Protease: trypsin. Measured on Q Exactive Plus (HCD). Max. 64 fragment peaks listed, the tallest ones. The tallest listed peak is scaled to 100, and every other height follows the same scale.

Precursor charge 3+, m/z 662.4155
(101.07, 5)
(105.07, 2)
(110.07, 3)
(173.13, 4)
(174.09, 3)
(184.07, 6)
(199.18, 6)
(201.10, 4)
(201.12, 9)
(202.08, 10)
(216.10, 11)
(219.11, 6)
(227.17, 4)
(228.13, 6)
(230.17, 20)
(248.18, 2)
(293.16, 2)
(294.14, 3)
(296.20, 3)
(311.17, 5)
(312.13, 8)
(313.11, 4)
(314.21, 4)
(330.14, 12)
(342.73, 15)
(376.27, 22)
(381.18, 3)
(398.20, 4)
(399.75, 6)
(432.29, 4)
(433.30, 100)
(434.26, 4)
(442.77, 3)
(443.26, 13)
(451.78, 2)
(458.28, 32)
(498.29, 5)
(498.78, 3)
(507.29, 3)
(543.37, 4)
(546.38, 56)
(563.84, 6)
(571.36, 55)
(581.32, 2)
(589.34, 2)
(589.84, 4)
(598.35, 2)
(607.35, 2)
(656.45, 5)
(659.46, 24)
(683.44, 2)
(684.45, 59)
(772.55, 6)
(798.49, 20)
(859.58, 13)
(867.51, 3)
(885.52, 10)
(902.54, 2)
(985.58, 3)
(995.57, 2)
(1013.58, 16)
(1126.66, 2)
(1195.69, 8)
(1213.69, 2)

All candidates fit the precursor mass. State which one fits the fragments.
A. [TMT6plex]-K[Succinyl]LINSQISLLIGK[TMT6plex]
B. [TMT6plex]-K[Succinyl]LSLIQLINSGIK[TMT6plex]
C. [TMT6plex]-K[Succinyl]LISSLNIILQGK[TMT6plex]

Result: A, [TMT6plex]-K[Succinyl]LINSQISLLIGK[TMT6plex].

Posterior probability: 0.90
Identified fragments: imm(Q) (101.07); int IS-CO (173.13); int NS-CO (174.09); int NS-H2O (184.07); int LI-CO (199.18); int IS (201.12); int NS (202.08); int SQ (216.10); int LI (227.17); int IN (228.13); whole tag (230.17); int ISL-H2O (296.20); int NSQ-H2O (312.13); int ISL (314.21); int NSQ (330.14); b3++ (342.73); y1 (376.27); b4++ (399.75); y2 (433.30); b5-H2O++ (434.26); b5++ (443.26); b1 (458.28); b6-H2O++ (498.29); b6-NH3++ (498.78); b6++ (507.29); a2 (543.37); y3 (546.38); b7++ (563.84); b2 (571.36); b8-H2O++ (598.35); b8++ (607.35); a3 (656.45); y4 (659.46); b3 (684.45); y5 (772.55); b4 (798.49); y6 (859.58); b5-H2O (867.51); b5 (885.52); a6 (985.58); b6-H2O (995.57); b6 (1013.58); b7 (1126.66); b8-H2O (1195.69); b8 (1213.69)